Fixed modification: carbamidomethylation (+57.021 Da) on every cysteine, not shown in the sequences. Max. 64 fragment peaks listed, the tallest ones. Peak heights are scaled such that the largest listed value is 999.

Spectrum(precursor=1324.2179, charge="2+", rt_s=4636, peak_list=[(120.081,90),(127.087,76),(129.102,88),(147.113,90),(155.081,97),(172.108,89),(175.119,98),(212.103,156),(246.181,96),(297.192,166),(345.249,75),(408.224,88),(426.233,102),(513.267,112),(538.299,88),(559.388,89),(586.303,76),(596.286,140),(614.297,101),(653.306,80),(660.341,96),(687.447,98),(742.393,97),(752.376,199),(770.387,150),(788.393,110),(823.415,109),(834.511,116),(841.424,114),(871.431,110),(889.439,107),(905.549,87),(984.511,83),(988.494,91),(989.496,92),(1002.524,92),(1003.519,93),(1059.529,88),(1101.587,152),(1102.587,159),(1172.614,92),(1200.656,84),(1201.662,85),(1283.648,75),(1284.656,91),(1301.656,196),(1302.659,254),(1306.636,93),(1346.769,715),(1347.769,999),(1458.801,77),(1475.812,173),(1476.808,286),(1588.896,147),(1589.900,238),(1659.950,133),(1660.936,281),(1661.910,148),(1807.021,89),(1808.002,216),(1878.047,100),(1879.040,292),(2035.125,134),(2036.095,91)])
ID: GPGLTGMGVAFALEPGSSLAFQTLVVK
P(correct): 99%
PTMs: none; Elemental formula: C121H195N29O35S; Calculated mass: 2646.4091 Da; Error: +4.6 ppm; Share of listed intensity explained: 67%; Bonds covered: 16 of 26; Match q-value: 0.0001; Order taken from the database: G1-P2, L4-T5, G6-M7, G8-V9, P15-L19, Q22-L24
Ions assigned:
147.113 y1
246.181 y2
345.249 y3
687.447 y6
834.511 y7
905.549 y8
1346.769 y13
1475.812 y14
1588.896 y15
1878.047 y18
155.081 b2
212.103 b3
426.233 b5
614.297 b7
770.387 b9
841.424 b10
988.494 b11
1059.529 b12
1172.614 b13
1301.656 b14
129.102 y1-18
1102.587 y22-18^2+
408.224 b5-18
596.286 b7-18
653.306 b8-18
752.376 b9-18
823.415 b10-18
1283.648 b14-18
127.087 a2
586.303 a7
742.393 a9
513.267 int PGSSLA
120.081 imm(F)
989.496 b11 isotope
1284.656 b14-18 isotope
1302.659 b14 isotope
1347.769 y13 isotope
1476.808 y14 isotope
1589.900 y15 isotope

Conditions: Sample details: organism: Metallosphaera javensis; material: whole cells; treatment: none (host monoculture). Digestion: trypsin. Recorded with HCD fragmentation (instrument: Orbitrap Exploris 480).